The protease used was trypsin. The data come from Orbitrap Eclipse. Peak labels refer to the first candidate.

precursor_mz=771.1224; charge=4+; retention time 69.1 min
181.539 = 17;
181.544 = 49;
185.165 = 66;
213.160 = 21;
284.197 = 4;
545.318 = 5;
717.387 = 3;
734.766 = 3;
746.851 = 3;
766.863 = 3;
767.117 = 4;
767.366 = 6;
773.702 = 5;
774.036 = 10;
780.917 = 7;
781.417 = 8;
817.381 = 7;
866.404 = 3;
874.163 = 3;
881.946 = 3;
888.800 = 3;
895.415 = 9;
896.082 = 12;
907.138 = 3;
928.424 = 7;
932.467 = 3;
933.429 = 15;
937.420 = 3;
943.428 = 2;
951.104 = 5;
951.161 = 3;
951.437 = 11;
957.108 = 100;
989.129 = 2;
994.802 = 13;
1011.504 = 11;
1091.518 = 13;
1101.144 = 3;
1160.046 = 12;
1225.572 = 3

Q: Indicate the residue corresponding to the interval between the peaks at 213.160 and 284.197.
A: Gap 71.037: alanine (A), residue mass 71.037.

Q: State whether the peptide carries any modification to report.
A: Yes, the following: carbamidomethylation on C9.

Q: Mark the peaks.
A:
a2 185.165
b2 213.160
b3 284.197
y4 545.318
parent-NH3 4+ 766.863
parent-NH3 4+ M+1 767.117
parent-NH3 4+ M+2 767.366
y19 3+ 773.702
y19 3+ M+1 774.036
y12 2+ 780.917
y12 2+ M+1 781.417
y20 3+ 817.381
y21 3+ 866.404
y14 2+ 881.946
y22 3+ 895.415
y15 2+ 932.467
y23 3+ 933.429
y24 3+ 957.108
y25 3+ 994.802
y17 2+ 1011.504
y18 2+ 1091.518
y19 2+ 1160.046
y20 2+ 1225.572

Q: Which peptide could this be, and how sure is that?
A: VIANSFMHC[+57.0215]GTTSDQFLRDNLEWLAR 99%

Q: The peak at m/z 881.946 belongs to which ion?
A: m/z 881.946, ion y14 2+, the last 14 residues (SDQFLRDNLEWLAR), charge 2+.

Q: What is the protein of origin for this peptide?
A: 26S proteasome non-ATPase regulatory subunit 1 (PSMD1, Q99460), residues 370 to 395.

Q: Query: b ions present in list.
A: b2 and b3.

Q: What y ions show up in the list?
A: y4, y12, y14, y15, y17, y18, y19, y20, y21, y22, y23, y24 and y25.